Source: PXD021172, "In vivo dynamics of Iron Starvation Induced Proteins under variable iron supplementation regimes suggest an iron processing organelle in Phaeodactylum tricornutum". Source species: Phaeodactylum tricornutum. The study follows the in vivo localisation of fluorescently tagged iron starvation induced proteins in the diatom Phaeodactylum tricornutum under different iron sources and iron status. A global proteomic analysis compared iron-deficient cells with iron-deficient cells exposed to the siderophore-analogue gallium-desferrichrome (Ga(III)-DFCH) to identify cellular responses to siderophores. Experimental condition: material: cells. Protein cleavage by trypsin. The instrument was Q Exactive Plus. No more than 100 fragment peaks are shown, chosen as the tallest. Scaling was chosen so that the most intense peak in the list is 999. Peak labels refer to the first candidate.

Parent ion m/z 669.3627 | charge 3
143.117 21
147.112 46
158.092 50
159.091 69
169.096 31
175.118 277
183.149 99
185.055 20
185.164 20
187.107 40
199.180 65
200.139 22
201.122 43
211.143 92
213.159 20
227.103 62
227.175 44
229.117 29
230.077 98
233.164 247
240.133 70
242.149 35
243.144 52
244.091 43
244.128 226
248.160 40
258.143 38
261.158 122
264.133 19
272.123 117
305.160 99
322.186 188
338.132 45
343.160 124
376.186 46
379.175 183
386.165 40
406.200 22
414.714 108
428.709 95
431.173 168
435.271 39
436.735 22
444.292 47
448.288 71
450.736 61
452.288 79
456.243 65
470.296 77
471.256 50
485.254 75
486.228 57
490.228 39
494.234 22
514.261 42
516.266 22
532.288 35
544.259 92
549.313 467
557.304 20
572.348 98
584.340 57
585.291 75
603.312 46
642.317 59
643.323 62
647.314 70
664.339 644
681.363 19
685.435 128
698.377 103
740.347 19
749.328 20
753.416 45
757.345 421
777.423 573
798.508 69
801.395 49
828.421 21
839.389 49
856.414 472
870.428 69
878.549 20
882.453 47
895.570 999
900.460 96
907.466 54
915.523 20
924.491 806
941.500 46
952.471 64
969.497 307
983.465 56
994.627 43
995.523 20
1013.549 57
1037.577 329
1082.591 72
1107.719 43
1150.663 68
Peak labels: {"175.118": "y1 +R", "322.186": "y2 +F", "435.271": "y3 +I", "549.313": "y4 +N", "664.339": "y5 +D", "777.423": "y6 +I", "924.491": "y7 +F", "1037.577": "y8 +L", "1150.663": "y9 +L", "272.123": "b2 +(+57.02)-DV", "386.165": "b3 +N", "514.261": "b4 +K", "642.317": "b5 +Q", "757.345": "b6 +D", "379.175": "b6^2", "856.414": "b7 +V", "428.709": "b7^2", "969.497": "b8 +L", "485.254": "b8^2", "1082.591": "b9 +L", "158.092": "y1-NH3", "305.160": "y2-NH3", "532.288": "y4-NH3", "647.314": "y5-NH3", "907.466": "y7-NH3", "839.389": "b7-NH3", "952.471": "b8-NH3", "244.128": "a2", "828.421": "a7", "941.500": "a8", "185.164": "VL-CO internal", "199.180": "LL-CO internal", "201.122": "ID-CO internal", "213.159": "VL internal", "227.175": "LL internal", "229.117": "ID internal", "230.077": "DN internal", "233.164": "LF-CO internal", "243.144": "NK internal", "244.091": "QD internal", "261.158": "LF internal", "343.160": "QDV internal", "376.186": "FID internal", "456.243": "QDVL internal", "471.256": "KQDV internal", "486.228": "NKQD internal", "490.228": "FIDN internal"}
Candidates, best first:
#1 (+57.02)-DVNKQDVLLFIDNIFR, 45%
#2 D(+57.02)VNKQDVLLFIDNIFR, 25%